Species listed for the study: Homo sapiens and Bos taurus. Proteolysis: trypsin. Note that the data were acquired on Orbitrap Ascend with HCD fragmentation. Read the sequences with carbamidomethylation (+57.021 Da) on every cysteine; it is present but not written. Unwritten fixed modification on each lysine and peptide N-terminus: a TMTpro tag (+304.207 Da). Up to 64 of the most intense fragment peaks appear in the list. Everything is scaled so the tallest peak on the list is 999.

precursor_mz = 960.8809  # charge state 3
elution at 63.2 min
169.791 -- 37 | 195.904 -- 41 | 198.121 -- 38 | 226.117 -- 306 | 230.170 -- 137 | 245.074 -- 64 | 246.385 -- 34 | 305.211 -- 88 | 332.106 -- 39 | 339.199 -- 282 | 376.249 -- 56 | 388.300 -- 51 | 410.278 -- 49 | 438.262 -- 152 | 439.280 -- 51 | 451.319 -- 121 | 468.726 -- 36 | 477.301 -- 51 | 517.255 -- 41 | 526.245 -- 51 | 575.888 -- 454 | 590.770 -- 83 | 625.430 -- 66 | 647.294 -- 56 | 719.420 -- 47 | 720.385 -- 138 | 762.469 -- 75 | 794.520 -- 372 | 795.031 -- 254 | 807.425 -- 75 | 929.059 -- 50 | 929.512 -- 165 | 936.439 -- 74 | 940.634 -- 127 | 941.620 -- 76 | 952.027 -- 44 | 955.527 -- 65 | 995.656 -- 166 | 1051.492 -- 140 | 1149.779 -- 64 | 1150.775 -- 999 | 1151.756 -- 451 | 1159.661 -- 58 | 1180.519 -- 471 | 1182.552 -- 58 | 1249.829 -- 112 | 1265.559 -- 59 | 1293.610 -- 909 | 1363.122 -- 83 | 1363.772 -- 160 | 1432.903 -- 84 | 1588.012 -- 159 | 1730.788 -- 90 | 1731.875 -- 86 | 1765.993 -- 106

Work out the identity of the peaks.
* 451.32 = y1
* 940.63 = y3
* 1150.78 = y5
* 575.89 = y5++
* 1249.83 = y6
* 625.43 = y6++
* 794.52 = y9++
* 376.25 = b1
* 477.30 = b2
* 720.39 = b4
* 807.43 = b5
* 1051.49 = b7
* 1180.52 = b8
* 1293.61 = b9
* 226.12 = internal PQ
* 245.07 = internal ED
* 332.11 = internal SED
* 339.20 = internal IPQ
* 305.21 = cleaved tag

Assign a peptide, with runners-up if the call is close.
ATNESEDEIPQLVPIGKK
How sure: high, 99%
Next best: n/a

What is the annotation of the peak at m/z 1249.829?
What appears at m/z 1249.829 is y6, namely the last 6 residues (VPIGKK), charge 1+.

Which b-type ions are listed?
b1, b2, b4, b5, b7, b8 and b9.

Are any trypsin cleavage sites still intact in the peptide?
n = 1; after K17.